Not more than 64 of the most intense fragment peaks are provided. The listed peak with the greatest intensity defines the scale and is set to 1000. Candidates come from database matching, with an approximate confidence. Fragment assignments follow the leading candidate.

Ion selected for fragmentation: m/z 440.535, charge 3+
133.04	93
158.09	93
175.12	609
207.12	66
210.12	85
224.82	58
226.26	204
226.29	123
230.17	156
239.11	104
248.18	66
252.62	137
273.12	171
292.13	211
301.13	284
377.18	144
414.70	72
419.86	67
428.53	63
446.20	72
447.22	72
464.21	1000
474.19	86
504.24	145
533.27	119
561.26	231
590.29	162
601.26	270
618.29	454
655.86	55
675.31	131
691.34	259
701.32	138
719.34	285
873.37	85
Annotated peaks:
175.12 → y1 +R
377.18 → y3 +SD
464.21 → y4 +S
601.26 → y5 +H
301.13 → y5²⁺
873.37 → y9
447.22 → b2 +(tmt)-GC(cam)
504.24 → b3 +G
561.26 → b4 +G
618.29 → b5 +G
719.34 → b6 +T
158.09 → y1-NH3
273.12 → y2-NH3
446.20 → y4-H2O
292.13 → y5-H2O²⁺
701.32 → b6-H2O
533.27 → a4
590.29 → a5
691.34 → a6
239.11 → int TH
133.04 → imm. C(cam)
230.17 → tag ion
Candidate peptides:
* (tmt)-GC(cam)GGGTHSSDR (prob. 0.99)
Formula: C47[13C]4H83N18[15N]O20S; Theoretical neutral mass: 1318.5887 Da; Explained intensity: 81%; Bonds covered: 8 of 10; Organism: Homo sapiens; Observed mass: 1318.583 Da

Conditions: Biological source: Homo sapiens. Sample conditions: strain: SaOS-2; material: osteosarcoma cells; tmt mix: MST4 overexpression and empty vector control, three replicates each. Digested with trypsin. The fragmentation method was HCD, and the measurements were made on Orbitrap Fusion.